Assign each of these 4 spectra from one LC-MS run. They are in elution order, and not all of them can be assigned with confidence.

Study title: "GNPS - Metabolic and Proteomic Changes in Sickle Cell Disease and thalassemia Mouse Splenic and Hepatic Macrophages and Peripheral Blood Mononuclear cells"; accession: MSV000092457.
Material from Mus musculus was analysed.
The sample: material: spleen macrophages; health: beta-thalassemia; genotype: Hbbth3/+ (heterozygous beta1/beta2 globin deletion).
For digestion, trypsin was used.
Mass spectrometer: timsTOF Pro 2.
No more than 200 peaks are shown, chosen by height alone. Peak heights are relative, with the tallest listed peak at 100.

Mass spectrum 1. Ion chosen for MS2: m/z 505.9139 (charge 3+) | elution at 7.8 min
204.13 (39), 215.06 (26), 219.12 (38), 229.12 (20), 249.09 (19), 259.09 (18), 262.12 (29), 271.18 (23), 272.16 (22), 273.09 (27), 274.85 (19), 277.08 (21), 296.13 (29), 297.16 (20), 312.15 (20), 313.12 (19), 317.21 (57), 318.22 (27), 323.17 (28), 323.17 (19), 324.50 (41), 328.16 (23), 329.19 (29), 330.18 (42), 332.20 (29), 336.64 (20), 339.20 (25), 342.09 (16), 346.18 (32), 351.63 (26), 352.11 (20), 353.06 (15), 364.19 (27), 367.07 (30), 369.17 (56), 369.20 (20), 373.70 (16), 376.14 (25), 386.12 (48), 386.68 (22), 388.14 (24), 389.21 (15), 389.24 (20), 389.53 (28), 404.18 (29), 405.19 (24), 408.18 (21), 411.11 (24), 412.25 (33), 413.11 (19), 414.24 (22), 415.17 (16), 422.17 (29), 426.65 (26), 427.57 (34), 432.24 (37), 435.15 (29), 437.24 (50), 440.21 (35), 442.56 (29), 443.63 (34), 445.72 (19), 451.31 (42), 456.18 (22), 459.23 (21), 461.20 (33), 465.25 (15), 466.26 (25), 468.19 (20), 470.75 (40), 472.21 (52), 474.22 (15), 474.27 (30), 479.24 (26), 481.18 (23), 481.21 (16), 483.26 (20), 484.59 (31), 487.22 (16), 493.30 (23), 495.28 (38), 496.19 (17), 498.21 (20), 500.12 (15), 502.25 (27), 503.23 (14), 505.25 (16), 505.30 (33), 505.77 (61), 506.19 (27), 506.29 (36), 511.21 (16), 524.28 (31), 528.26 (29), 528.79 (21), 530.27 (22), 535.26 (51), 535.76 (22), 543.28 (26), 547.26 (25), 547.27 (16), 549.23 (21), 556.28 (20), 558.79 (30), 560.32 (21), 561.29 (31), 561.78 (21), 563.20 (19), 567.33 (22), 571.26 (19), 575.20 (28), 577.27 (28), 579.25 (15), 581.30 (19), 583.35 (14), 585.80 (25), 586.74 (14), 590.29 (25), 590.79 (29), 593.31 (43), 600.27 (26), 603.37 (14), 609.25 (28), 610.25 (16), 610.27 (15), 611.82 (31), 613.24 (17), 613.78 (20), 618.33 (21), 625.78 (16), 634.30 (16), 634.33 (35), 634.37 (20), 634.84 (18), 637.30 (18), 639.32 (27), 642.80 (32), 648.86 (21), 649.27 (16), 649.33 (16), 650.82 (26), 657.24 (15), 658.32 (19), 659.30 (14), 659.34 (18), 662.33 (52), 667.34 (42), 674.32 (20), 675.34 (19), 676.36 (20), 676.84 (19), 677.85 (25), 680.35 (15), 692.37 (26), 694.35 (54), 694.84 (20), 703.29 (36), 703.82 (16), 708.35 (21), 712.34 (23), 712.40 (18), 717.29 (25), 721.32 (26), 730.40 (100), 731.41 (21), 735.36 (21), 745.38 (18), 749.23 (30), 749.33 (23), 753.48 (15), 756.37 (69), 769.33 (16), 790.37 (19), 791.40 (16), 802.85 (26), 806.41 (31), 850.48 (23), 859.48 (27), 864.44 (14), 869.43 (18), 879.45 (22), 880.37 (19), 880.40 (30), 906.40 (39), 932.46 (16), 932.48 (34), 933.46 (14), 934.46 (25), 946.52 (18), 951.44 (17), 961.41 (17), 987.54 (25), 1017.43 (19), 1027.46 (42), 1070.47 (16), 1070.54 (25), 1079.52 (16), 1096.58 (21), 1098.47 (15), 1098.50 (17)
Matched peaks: 204.13 is y2, 317.21 is y3, 432.24 is y4, 547.27 is y5, 675.34 is y6, 932.48 is y8, 535.26 is y9^2, 634.33 is y11^2, 249.09 is b2, 600.27 is b10^2, 414.24 is y4-H2O, 649.33 is b6-CH4SO, 484.59 is p-CH4SO^3, 318.22 is y3 13C, 535.76 is y9^2 13C
Top candidate: TM[Oxidation]VVHEKQDDLGK, good, 90%

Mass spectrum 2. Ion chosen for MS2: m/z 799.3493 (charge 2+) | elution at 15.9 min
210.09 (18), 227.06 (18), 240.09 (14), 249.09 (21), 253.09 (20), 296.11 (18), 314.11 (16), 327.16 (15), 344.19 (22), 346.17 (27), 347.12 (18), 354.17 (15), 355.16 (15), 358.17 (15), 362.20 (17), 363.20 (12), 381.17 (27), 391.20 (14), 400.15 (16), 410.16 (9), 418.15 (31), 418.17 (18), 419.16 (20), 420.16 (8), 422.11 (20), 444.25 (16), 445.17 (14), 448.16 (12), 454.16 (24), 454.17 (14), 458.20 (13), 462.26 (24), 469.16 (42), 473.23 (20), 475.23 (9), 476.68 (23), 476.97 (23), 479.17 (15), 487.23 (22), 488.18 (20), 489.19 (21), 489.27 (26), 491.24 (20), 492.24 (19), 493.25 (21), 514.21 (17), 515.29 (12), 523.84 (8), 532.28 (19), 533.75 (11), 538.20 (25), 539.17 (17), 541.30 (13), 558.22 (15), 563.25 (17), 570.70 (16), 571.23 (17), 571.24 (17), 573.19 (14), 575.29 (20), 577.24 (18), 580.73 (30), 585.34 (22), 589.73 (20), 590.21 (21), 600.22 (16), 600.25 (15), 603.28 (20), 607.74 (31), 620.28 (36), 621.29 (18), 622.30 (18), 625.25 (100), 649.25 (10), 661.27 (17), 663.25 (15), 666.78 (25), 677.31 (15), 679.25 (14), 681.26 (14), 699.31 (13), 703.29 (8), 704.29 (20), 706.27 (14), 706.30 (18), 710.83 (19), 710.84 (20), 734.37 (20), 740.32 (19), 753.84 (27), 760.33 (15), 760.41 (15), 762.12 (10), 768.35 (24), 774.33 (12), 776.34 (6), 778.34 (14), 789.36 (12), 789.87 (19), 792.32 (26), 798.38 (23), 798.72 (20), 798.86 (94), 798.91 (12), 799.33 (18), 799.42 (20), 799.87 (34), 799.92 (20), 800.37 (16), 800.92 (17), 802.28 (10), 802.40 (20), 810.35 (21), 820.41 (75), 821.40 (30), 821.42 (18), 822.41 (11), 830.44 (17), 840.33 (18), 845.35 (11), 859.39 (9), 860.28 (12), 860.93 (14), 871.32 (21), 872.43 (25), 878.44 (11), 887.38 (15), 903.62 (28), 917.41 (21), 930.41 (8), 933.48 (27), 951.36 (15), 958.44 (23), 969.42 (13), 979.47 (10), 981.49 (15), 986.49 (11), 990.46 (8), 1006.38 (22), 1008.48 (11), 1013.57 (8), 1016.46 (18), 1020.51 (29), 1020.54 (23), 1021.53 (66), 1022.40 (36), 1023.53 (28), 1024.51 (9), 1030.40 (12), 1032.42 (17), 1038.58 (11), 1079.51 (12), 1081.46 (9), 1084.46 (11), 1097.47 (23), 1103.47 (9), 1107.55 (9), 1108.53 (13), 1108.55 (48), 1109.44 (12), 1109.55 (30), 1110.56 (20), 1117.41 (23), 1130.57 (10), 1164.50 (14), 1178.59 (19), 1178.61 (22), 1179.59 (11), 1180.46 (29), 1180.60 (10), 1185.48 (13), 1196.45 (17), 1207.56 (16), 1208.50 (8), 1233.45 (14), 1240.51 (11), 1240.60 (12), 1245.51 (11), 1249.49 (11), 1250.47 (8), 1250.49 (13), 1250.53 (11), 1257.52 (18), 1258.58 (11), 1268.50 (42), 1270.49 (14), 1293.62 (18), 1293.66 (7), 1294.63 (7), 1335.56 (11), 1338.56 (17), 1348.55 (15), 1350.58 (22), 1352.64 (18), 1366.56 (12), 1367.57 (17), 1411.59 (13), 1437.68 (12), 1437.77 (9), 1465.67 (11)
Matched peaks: 489.27 is y5, 1108.53 is y11, 703.29 is b8, 951.36 is b10, 1022.40 is b11, 1109.44 is b12, 1196.45 is b13, 1366.56 is b15, 571.23 is b7-H2O, 1249.49 is b14-H2O, 1250.47 is b14-NH3, 1348.55 is b15-H2O, 1250.49 is b14-H2O 13C, 1367.57 is b15 13C
Top candidate: GSGAC[Carbamidomethyl]GVNTM[Oxidation]ASSAVVN, tentative, 60% / none of these, tentative, 40%
Probably mixed in: ASSGDASSLSIEETNK, charge 2, m/z 798.37; its peaks: 362.20 is y3, 663.25 is b8, 776.34 is b9, 820.41 is y7, 1107.55 is y10, 1178.59 is y11, 1293.62 is y12

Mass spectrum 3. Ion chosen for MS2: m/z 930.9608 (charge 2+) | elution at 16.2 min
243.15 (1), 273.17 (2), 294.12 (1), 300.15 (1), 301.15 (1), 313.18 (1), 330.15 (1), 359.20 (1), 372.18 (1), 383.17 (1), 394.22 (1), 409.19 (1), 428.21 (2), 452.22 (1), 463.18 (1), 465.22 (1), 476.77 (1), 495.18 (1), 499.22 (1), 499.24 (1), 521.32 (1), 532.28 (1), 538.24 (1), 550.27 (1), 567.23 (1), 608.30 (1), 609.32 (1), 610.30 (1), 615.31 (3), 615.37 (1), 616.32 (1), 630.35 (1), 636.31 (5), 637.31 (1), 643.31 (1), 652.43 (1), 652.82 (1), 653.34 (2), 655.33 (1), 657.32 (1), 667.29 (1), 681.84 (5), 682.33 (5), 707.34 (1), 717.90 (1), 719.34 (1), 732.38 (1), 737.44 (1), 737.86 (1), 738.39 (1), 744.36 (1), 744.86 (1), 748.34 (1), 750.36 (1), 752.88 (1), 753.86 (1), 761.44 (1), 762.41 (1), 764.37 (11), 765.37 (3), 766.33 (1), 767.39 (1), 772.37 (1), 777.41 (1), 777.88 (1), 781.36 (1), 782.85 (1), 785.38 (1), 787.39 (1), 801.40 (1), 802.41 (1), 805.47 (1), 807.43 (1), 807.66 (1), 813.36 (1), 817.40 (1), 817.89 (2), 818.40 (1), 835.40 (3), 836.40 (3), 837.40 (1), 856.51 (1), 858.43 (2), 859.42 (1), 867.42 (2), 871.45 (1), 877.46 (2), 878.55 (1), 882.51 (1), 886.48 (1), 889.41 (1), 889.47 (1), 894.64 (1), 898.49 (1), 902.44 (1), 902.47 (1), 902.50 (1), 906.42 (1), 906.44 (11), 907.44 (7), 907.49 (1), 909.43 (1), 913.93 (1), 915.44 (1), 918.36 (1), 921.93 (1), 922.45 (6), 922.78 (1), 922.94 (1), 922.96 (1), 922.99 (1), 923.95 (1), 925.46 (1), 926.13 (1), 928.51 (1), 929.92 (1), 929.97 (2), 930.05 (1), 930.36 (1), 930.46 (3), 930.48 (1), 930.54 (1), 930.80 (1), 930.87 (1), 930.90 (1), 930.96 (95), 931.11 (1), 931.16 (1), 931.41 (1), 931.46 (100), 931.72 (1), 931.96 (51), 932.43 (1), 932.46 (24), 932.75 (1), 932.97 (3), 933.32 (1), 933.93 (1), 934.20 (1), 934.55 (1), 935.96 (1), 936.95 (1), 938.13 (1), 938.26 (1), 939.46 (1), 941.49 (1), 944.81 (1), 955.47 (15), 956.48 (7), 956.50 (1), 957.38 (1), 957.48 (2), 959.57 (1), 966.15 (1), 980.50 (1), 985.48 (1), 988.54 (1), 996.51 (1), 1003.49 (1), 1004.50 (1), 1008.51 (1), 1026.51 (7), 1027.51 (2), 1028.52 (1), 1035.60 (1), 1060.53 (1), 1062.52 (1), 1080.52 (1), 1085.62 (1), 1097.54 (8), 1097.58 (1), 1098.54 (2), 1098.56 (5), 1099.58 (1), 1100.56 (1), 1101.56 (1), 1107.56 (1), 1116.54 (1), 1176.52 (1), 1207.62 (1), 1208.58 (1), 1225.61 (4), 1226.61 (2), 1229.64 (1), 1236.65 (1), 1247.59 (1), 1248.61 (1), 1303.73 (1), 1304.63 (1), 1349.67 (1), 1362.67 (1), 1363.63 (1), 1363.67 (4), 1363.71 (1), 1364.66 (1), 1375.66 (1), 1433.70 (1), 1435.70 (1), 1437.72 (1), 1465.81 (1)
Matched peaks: 359.20 is y3, 615.31 is y6, 801.40 is y7, 858.43 is y8, 955.47 is y9, 1026.51 is y10, 1097.54 is y11, 1225.61 is y12, 1362.67 is y13, 681.84 is y13^2, 1433.70 is y14, 752.88 is y15^2, 817.40 is y16^2, 902.44 is y18^2, 428.21 is b5, 499.24 is b6, 636.31 is b7, 764.37 is b8, 835.40 is b9, 906.44 is b10, 1003.49 is b11, 1060.53 is b12, 1008.51 is y10-H2O, 1080.52 is y11-NH3, 1207.62 is y12-H2O, 1208.58 is y12-NH3, 744.36 is y15-NH3^2, 889.41 is b10-NH3, 985.48 is b11-H2O, 643.31 is b14-H2O^2, 922.45 is p-NH3^2, 930.96 is p^2, 616.32 is y6 13C, 637.31 is b7 13C, 682.33 is y13^2 13C, 744.86 is y15-NH3^2 13C, 765.37 is b8 13C, 836.40 is b9 13C, 837.40 is b9 13C2, 859.42 is y8 13C, 907.44 is b10 13C, 922.94 is p-NH3^2 13C, 956.48 is y9 13C, 957.48 is y9 13C2, 1004.50 is b11 13C, 1027.51 is y10 13C, 1028.52 is y10 13C2, 1098.54 is y11 13C, 1226.61 is y12 13C
Top candidate: GAVEAAHQAAPGWGAQSPR, firm, 99%

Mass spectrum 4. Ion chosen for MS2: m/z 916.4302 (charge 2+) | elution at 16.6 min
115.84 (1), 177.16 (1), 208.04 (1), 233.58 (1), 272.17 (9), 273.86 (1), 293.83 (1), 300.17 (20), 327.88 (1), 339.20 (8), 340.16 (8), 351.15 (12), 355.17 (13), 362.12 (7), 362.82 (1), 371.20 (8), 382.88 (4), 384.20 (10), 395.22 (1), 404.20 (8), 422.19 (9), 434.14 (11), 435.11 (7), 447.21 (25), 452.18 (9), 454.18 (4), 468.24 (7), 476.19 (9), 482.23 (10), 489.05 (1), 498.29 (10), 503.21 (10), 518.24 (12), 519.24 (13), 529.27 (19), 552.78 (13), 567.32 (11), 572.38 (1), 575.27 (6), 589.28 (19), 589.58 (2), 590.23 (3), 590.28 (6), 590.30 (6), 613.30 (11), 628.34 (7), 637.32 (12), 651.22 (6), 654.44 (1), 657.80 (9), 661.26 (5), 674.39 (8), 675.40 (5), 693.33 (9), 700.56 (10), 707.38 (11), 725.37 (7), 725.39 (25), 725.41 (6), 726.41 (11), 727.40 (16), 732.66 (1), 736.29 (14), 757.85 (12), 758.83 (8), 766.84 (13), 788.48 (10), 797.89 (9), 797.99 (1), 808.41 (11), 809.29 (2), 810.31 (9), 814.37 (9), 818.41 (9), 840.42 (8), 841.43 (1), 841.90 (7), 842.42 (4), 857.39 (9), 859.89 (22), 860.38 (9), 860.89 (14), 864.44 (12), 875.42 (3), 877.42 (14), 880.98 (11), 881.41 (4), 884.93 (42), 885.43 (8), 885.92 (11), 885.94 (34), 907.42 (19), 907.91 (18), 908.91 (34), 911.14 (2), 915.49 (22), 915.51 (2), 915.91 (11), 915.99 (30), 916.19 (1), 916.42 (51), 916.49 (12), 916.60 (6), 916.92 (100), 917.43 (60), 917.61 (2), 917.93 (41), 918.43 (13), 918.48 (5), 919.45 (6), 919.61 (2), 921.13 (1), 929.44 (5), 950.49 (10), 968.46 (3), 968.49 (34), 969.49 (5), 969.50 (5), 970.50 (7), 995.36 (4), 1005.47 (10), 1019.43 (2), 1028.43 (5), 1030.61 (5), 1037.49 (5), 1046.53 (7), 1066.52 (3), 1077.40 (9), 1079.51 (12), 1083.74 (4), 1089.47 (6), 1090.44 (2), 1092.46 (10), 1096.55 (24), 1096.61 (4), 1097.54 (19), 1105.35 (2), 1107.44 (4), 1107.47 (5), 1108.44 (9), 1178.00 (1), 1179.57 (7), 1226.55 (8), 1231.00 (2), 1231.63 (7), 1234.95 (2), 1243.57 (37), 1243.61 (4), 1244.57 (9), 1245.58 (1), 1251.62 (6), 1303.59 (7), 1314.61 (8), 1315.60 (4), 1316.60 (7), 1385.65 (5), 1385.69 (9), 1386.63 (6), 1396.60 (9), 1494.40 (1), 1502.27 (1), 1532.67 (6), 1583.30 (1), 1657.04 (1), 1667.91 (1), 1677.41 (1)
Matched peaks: 371.20 is y3, 529.27 is y5, 628.34 is y6, 725.39 is y7, 840.42 is y8, 968.49 is y9, 1096.55 is y10, 1243.57 is y11, 1314.61 is y12, 657.80 is y12^2, 1385.65 is y13, 693.33 is y13^2, 1532.67 is y14, 766.84 is y14^2, 859.89 is y15^2, 300.17 is b2, 447.21 is b3, 518.24 is b4, 589.28 is b5, 1107.47 is b9, 1303.59 is b11, 707.38 is y7-H2O, 950.49 is y9-H2O, 1079.51 is y10-NH3, 1179.57 is y11-CH4SO, 1226.55 is y11-NH3, 757.85 is y14-H2O^2, 1089.47 is b9-H2O, 1090.44 is b9-NH3, 272.17 is a2, 907.42 is p-H2O^2, 907.91 is p-NH3^2, 916.42 is p^2, 590.28 is b5 13C, 841.43 is y8 13C, 916.92 is p^2 13C, 917.43 is p^2 13C2, 917.93 is p^2 13C3, 969.49 is y9 13C, 1097.54 is y10 13C, 1244.57 is y11 13C, 1245.58 is y11 13C2
Top candidate: LWM[Oxidation]AAM[Oxidation]QQDPVASSHK, firm, 99%